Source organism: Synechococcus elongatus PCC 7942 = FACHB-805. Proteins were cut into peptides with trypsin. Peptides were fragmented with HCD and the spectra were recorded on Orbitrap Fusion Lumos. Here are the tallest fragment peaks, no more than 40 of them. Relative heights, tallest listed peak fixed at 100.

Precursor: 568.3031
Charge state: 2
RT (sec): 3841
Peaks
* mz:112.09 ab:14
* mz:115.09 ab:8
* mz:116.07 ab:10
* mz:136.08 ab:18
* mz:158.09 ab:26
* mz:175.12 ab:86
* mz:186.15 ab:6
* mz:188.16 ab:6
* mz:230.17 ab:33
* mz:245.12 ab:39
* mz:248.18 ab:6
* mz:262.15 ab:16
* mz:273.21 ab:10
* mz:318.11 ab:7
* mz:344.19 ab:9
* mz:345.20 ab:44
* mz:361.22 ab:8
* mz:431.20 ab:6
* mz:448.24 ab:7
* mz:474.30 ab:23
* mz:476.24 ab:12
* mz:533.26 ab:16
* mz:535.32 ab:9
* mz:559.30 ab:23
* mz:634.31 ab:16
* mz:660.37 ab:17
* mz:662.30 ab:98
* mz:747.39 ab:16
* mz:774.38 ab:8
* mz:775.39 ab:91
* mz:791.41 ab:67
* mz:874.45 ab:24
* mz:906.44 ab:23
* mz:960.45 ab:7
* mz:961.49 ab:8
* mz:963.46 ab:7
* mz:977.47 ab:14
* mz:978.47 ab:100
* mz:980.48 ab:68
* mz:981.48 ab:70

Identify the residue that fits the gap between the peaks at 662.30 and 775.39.
That is a gap of 113.09, so it matches leucine or isoleucine (L/I) (residue mass 113.08).

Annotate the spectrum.
112.09 (immonium R-NH3); 158.09 (y1-NH3); 175.12 (y1); 230.17 (whole tag); 245.12 (y2-NH3); 262.15 (y2); 318.11 (internal-MGE); 344.19 (y3-NH3); 345.20 (b1); 361.22 (y3); 431.20 (internal-MGEL); 448.24 (a2); 474.30 (y4); 476.24 (b2); 533.26 (b3); 559.30 (parent-H2O 2+); 634.31 (a4); 660.37 (y6); 662.30 (b4); 747.39 (a5); 774.38 (y7-NH3); 775.39 (b5); 791.41 (y7); 874.45 (b6); 961.49 (b7)

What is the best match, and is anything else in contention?
(+229.16)-DMGELVSR
Confidence: 0.99

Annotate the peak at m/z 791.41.
Peak at m/z 791.41, assigned y7: the last 7 residues (MGELVSR), charge 1+.